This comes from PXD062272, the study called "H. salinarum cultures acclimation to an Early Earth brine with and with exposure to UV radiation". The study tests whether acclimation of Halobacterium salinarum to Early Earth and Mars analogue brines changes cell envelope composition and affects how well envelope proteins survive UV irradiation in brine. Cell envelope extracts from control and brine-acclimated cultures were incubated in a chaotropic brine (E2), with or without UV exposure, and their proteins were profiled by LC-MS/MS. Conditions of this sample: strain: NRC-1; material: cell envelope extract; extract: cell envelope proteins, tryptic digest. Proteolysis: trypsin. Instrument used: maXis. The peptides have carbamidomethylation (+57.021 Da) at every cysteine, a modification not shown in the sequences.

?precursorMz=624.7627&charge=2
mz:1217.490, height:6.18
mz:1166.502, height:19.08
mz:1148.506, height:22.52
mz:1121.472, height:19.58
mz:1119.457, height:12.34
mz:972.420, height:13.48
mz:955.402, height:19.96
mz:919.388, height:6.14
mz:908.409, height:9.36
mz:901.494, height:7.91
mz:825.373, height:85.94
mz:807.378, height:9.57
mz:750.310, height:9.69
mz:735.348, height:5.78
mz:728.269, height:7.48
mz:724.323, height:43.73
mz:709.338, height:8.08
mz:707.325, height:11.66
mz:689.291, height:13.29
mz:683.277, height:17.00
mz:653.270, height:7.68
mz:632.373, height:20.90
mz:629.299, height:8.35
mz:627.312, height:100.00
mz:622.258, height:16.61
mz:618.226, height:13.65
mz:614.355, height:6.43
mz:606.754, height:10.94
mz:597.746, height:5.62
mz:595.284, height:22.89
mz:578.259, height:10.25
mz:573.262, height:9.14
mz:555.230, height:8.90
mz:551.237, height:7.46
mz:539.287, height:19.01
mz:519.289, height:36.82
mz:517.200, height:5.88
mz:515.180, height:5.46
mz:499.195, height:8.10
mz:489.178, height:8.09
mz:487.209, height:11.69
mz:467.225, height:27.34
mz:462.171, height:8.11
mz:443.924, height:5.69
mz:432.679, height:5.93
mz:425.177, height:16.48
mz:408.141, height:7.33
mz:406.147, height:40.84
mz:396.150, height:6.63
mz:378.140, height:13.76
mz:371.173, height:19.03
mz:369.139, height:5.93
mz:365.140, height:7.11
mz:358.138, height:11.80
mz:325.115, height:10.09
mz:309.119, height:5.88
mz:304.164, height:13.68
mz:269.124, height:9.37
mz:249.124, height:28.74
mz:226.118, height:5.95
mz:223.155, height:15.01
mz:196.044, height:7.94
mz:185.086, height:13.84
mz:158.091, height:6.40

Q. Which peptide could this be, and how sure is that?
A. EFM(+15.99)TEQYER [high, 99%]

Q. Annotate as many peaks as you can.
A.
304.16 → y2
467.23 → y3
595.28 → y4
724.32 → y5
825.37 → y6
972.42 → y7
1119.46 → y8
158.09 → y1-17
578.26 → y4-17
807.38 → y6-18
908.41 → y7-64
551.24 → y8-18(2+)
406.15 → b3-18
249.12 → a2

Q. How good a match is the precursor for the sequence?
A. The theoretical m/z is 624.7637, which gives an error of -1.6 ppm.

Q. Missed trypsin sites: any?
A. No site was missed.

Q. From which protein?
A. Dipeptide ABC transporter dipeptide-binding (dppA, Q9HMW9), residues 229 to 237; the same sequence is also encoded elsewhere (other genes: 1).